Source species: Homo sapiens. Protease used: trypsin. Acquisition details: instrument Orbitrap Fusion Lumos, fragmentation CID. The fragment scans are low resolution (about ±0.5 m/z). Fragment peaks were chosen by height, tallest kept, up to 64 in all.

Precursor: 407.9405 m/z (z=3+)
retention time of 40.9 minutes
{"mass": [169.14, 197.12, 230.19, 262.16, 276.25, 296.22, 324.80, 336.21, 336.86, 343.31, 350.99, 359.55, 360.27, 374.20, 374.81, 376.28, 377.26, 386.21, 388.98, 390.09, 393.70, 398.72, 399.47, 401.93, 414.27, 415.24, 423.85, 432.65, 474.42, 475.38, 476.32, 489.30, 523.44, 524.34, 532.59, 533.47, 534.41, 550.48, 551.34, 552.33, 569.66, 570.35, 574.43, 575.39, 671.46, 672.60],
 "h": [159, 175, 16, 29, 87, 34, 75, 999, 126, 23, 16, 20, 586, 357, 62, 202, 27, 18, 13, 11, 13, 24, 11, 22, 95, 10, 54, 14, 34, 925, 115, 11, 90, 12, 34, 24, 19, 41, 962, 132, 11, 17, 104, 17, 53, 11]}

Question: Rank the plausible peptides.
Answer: [+229.1629]-IAHPVVK[+229.1629] (confidence 0.99)

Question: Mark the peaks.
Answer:
m/z 376.28: y1 +K[+229.1629]
m/z 475.38: y2 +V
m/z 574.43: y3 +V
m/z 671.46: y4 +P
m/z 336.21: y4^2
m/z 343.31: b1 +[+229.1629]-I
m/z 414.27: b2 +A
m/z 551.34: b3 +H
m/z 276.25: b3^2
m/z 324.80: b4^2 +P
m/z 374.20: b5^2 +V
m/z 423.85: b6^2 +V
m/z 523.44: a3
m/z 377.26: y1 13C
m/z 415.24: b2 13C
m/z 476.32: y2 13C
m/z 552.33: b3 13C
m/z 575.39: y3 13C
m/z 672.60: y4 13C

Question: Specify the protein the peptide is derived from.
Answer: Protein FAM76A (FAM76A, Q8TAV0), residues 31 to 37.